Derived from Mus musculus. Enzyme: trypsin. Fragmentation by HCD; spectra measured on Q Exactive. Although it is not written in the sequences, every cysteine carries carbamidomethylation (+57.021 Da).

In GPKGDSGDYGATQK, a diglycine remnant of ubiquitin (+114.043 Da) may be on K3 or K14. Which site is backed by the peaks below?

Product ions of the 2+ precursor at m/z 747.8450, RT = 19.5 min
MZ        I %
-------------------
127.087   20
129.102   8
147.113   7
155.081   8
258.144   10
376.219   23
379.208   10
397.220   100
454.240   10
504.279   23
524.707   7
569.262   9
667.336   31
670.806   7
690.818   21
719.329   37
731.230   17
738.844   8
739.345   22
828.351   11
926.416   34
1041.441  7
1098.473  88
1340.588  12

Ion evidence (b3 at 397.220, y9 at 926.416 and y11 at 1098.473) fits K3, not K14. Site assignment: K3 (GPK[GG]GDSGDYGATQK).

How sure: 0.99
Labelled peaks:
a2: 127.087
y1-H2O: 129.102
y1: 147.113
b2: 155.081
y2-NH3: 258.144
y3: 376.219
b3-H2O: 379.208
b3: 397.220
b4: 454.240
y5: 504.279
b5: 569.262
y6: 667.336
y12 2+: 670.806
y13 2+: 719.329
prec-H2O 2+: 738.844
prec-NH3 2+: 739.345
b8: 828.351
y9: 926.416
y10: 1041.441
y11: 1098.473
y12: 1340.588